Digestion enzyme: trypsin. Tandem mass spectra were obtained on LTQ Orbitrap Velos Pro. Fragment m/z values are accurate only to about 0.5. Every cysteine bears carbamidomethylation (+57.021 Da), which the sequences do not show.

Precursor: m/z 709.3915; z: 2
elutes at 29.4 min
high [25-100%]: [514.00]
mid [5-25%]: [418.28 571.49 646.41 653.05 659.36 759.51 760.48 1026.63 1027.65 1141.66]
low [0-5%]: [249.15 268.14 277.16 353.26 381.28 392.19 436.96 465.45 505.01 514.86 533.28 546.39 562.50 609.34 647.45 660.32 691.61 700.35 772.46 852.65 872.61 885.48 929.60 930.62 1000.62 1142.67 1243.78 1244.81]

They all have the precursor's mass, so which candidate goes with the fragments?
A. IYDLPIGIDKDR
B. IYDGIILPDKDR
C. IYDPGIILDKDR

It's C: IYDPGIILDKDR. b and y ions matched in the spectrum: 15 for A, 13 for B and 21 for C.

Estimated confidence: near certain, 99%
Labelled peaks: 418.28 y3; 533.28 y4; 646.41 y5; 759.51 y6; 929.60 y8; 1026.63 y9; 514.00 y9^2; 1141.66 y10; 571.49 y10^2; 653.05 y11^2; 277.16 b2; 392.19 b3; 659.36 b6; 772.46 b7; 1000.62 b9; 1243.78 b11; 505.01 y9-H2O^2; 249.15 a2; 647.45 y5 13C; 660.32 b6 13C; 760.48 y6 13C; 930.62 y8 13C; 1027.65 y9 13C; 1142.67 y10 13C; 1244.81 b11 13C